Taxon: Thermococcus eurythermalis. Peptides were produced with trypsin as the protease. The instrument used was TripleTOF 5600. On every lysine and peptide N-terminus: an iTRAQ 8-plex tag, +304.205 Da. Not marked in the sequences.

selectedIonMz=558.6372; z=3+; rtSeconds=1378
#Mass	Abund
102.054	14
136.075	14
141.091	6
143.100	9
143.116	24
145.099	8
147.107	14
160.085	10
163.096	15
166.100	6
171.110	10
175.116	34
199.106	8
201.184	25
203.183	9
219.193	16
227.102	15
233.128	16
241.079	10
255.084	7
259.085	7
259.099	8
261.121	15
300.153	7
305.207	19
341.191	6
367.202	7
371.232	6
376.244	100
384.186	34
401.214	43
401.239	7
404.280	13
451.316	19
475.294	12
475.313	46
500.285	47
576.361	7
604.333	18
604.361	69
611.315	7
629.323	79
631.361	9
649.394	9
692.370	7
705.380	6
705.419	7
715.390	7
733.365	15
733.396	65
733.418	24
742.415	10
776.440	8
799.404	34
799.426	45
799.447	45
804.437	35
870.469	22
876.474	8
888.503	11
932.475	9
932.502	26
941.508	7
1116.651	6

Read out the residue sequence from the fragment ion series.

The neutral mass calculated from the precursor m/z 558.6372 and charge 3+ is 1672.890 Da.

y series | from C-terminus | start H2O + H+ (19.018):
y1 175.116: +156.098 = R
y3 401.214: +226.098 = a gap that fits E + P (order open)
y4 500.285: +99.071 = V
y5 629.323: +129.038 = E
y6 742.415: +113.092 = L/I
y7 799.426: +57.011 = G
y8 870.469: +71.043 = A
y9 941.508: +71.039 = A
Last y ion to whole peptide (MH+): 732.39 = a gap of unknown composition

For the b series, read from the N-terminus and start from a proton (1.007):
b1 376.244: +375.237 = A with the terminal +304.21
b2 475.313: +99.069 = V
b3 604.361: +129.048 = E
b4 733.396: +129.035 = E
b5 804.437: +71.041 = A
b? 932.502: +128.065 = a gap that fits Q, or A + G (order open)

Result: AVEEAAGLEV[226.098 Da]R, incomplete where a mass is shown. L is written for L/I.

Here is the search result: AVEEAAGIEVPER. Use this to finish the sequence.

The gap of 226.098 is PE, calculated 226.095.
Peptide mass: 1672.894 Da (calculated).

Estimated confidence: 99%
Peaks accounted for:
ion	m/z
y1 +R	175.12
y3 +PE	401.21
y4 +V	500.29
y5 +E	629.32
y6 +I	742.42
y7 +G	799.43
y8 +A	870.47
y9 +A	941.51
b1 +A	376.24
b2 +V	475.31
b3 +E	604.36
b4 +E	733.40
b5 +A	804.44
b7 +AG	932.50
y3-NH3	384.19
y5-H2O	611.32
b4-H2O	715.39
a3	576.36
a5	776.44
internal-PE-CO	199.11
internal-PE	227.10
internal-GIE	300.15
imm. E	102.05